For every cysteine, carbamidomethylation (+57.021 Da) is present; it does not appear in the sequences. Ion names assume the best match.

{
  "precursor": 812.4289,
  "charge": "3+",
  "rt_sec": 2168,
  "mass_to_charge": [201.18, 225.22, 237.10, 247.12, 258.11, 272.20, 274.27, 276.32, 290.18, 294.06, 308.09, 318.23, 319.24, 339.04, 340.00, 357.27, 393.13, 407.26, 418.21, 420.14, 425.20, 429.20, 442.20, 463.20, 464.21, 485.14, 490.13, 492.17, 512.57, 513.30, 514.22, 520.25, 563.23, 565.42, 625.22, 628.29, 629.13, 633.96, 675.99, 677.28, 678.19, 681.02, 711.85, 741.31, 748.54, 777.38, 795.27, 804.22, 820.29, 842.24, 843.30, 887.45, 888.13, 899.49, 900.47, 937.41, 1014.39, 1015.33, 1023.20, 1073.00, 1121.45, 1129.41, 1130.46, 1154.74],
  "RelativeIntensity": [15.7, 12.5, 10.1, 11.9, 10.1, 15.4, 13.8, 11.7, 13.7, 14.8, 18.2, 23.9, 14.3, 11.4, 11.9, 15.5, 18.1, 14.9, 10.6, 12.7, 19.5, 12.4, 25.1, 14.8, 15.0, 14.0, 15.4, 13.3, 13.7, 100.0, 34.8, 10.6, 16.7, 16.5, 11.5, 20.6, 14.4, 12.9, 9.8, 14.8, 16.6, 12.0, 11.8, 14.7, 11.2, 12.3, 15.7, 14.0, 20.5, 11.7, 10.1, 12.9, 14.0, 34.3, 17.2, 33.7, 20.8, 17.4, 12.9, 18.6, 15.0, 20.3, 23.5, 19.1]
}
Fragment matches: 442.20: y4, 513.30: y5, 628.29: y6, 741.31: y7, 899.49: y9, 1014.39: y10, 1129.41: y11, 565.42: y11^2, 633.96: y12^2, 677.28: y13^2, 887.45: y17^2, 937.41: y18^2, 1073.00: y21^2, 393.13: b3, 464.21: b4, 563.23: b5, 711.85: b13^2, 425.20: y4-17, 514.22: y5 isotope, 900.47: y9 isotope
Call: KYTAVVHGLISHDDGTIDAPIGR
Assignment confidence: very strong, 99%
Other contenders: nothing close
Mods: none | Formula: C107H171N31O34 | Precursor error: +1.8 ppm | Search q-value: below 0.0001 | From protein: Uncharacterized RNA pseudouridine synthase YlyB (ylyB, Q45480) | Position in protein: 169-191 | Neutral mass: 2434.265 Da | Stretches of unproven order: K1-Y2, H7-I10, G15-T16, P20-R23

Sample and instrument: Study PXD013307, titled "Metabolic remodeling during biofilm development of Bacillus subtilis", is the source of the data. The sample comes from Bacillus subtilis subsp. subtilis NCIB 3610 = ATCC 6051 = DSM 10. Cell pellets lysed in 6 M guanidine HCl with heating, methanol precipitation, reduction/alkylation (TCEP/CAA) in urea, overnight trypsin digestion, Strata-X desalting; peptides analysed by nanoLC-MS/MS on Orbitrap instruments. Sample conditions: strain: NCIB 3610; material: pellicle biofilm cells; time: 32 h. Cleavage enzyme: trypsin. Ion dissociation was performed by HCD. The fragment scans are low resolution (about ±0.5 m/z).